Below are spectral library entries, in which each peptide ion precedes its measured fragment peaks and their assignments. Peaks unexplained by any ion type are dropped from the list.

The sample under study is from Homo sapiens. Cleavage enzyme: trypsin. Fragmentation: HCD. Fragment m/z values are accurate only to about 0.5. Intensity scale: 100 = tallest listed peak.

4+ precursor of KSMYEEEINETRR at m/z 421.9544
136.08(100%)[Y immonium] 175.15(29%)[y1] 338.40(45%)[y5(2+)]
347.33(18%)[b3] 394.90(69%)[y6(2+)] 459.45(80%)[y7(2+)]
506.01(17%)[b8(2+)] 510.33(17%)[b4] 524.03(86%)[y8(2+)]
544.32(13%)[y4-NH3] 561.40(16%)[y4] 588.32(16%)[y9(2+)]
639.31(9%)[b5] 658.41(25%)[y5-NH3] 659.36(13%)[y5-NH3 M+1]
675.44(9%)[y5]
Estimated confidence: 99%

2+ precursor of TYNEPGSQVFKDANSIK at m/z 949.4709
129.17(41%)[y1-H2O] 147.13(11%)[y1] 237.12(21%)[a2]
265.10(18%)[b2] 379.07(28%)[b3] 491.24(14%)[b4-NH3]
508.23(19%)[b4] 532.42(14%)[y5] 647.39(18%)[y6]
696.10(100%)[y13(2+)] 775.54(14%)[y7] 817.68(40%)[y15(2+)]
860.29(11%)[b8-NH3] 922.58(13%)[y8] 940.80(30%)[precursor-H2O(2+)]
1021.68(13%)[y9] 1390.82(15%)[y13] 1391.84(12%)[y13 M+1]
Estimated confidence: 99%

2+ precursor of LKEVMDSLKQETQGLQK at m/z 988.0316
129.13(100%)[y1-H2O] 242.16(33%)[b2] 257.14(24%)[y2-H2O]
258.13(28%)[y2-NH3] 275.20(21%)[y2] 370.22(25%)[y3-H2O]
371.21(46%)[b3] 445.31(26%)[y4] 470.39(19%)[b4]
601.33(29%)[b5] 674.44(37%)[y6] 716.44(32%)[b6]
803.52(55%)[y7] 804.41(23%)[y7 M+1] 867.59(63%)[y15(2+)]
913.55(23%)[y8-H2O] 931.61(56%)[y8] 932.52(19%)[y8 M+1]
979.32(66%)[precursor-H2O(2+)] 1059.64(49%)[y9] 1060.71(24%)[y9 M+1]
Estimated confidence: 99%